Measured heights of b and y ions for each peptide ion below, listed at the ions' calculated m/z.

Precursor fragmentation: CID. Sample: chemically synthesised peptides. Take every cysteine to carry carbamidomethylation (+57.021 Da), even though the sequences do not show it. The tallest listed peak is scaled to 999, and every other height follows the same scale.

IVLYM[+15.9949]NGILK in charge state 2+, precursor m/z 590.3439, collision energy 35
213.160	210	b2
260.197	50	y2
326.244	100	b3
373.281	20	y3
430.302	30	y4
484.268	999	y8^2+
489.307	40	b4
533.802	100	y9^2+
544.345	90	y5
636.343	30	b5
691.381	180	y6
750.385	90	b6
807.407	20	b7
854.444	370	y7
920.491	60	b8
967.528	799	y8
1033.575	90	b9
1066.597	20	y9

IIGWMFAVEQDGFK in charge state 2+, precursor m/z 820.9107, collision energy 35
351.203	100	y3
466.230	100	y4
470.276	133	b4
594.288	233	y5
601.317	366	b5
679.316	67	y11^2+
707.827	166	y12^2+
723.331	666	y6
748.385	266	b6
764.369	133	y13^2+
893.436	633	y8
918.491	300	b8
1040.505	999	y9
1047.533	133	b9
1171.545	866	y10
1175.592	67	b10
1290.619	67	b11
1357.625	67	y11
1414.646	466	y12
1494.709	100	b13

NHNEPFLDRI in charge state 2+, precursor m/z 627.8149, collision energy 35
252.109	461	b2
288.203	230	y2
366.152	192	b3
403.230	115	y3
426.704	77	b7^2+
495.195	538	b4
516.314	115	y4
562.268	577	b9^2+
570.793	922	y9^2+
592.247	346	b5
663.382	38	y5
739.316	38	b6
760.435	999	y6
889.478	307	y7
967.427	115	b8
1003.521	884	y8

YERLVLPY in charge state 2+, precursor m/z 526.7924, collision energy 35
279.134	829	y2
392.218	210	y3
436.255	230	b7^2+
661.367	210	b5
760.472	30	y6
774.451	999	b6